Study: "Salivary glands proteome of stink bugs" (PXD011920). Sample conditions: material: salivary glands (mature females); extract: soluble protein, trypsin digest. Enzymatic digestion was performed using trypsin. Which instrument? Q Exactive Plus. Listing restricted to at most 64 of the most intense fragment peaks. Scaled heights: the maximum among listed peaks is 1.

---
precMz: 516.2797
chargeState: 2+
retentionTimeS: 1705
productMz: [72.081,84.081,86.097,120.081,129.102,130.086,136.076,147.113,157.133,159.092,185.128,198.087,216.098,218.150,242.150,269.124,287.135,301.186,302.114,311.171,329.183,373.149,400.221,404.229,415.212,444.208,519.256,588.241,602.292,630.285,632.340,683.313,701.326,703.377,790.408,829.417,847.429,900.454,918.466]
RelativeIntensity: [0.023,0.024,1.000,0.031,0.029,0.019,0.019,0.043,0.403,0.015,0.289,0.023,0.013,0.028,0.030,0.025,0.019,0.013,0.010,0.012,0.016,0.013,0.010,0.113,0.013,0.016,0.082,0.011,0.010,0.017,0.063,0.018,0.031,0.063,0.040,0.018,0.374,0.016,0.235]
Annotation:
147.11,y(1) +K
218.15,y(2) +A
404.23,y(3) +W
519.26,y(4) +D
632.34,y(5) +I
703.38,y(6) +A
790.41,y(7) +S
847.43,y(8) +G
918.47,y(9) +A
185.13,b(2) +IA
242.15,b(3) +G
329.18,b(4) +S
400.22,b(5) +A
129.10,y(1)-H2O
130.09,y(1)-NH3
829.42,y(8)-H2O
415.21,y(8)-H2O++
900.45,y(9)-H2O
311.17,b(4)-H2O
157.13,a(2)
301.19,a(4)
198.09,internal AGS-H2O
216.10,internal AGS
287.14,internal AGSA
302.11,internal DW
373.15,internal DWA
84.08,immonium K-NH3
86.10,immonium L/I
159.09,immonium W
Top candidate: IAGSAIDWAK, probability 0.99
Modifications: none
Calculated monoisotopic mass: 1030.5447 Da
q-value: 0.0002
Measured neutral mass: 1030.545 Da
Order not shown by the fragments: none